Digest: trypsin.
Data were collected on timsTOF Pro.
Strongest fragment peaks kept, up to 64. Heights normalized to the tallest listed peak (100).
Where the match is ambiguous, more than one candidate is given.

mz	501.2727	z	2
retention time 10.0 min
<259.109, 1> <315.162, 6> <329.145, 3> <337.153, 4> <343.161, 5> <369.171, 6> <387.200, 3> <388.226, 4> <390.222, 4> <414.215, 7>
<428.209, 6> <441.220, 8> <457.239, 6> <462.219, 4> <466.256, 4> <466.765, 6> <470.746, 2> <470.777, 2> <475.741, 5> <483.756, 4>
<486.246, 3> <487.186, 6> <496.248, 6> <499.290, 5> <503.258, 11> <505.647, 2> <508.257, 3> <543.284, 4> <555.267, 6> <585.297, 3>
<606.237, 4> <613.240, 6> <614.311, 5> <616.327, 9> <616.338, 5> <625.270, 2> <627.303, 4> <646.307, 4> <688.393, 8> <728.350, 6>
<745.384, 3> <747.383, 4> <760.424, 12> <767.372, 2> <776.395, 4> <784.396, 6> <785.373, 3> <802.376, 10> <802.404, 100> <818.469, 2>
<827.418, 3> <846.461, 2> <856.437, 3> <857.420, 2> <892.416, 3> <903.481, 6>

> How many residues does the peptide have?
Length: 9 residues.

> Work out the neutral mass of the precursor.
(m/z − 1.00728) × 2 = 1000.531 Da.

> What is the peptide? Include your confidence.
* AKGELDVNR (99%)

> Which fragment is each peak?
388.226 [y3]; 503.258 [y4]; 616.338 [y5]; 745.384 [y6]; 802.404 [y7]; 499.290 [b5]; 614.311 [b6]; 827.418 [b8]; 414.215 [b8^2+]; 728.350 [y6-NH3]; 784.396 [y7-H2O]; 785.373 [y7-NH3]; 457.239 [y8-NH3^2+]; 369.171 [b4-NH3]; 329.145 [DVN internal]

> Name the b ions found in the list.
b5, b6 and b8.

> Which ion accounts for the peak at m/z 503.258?
The ion observed at m/z 503.258 is y4. It represents the last 4 residues (DVNR), charge 1+.

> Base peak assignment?
The peak at m/z 802.404 is the ion y7, which here means the last 7 residues (GELDVNR), charge 1+.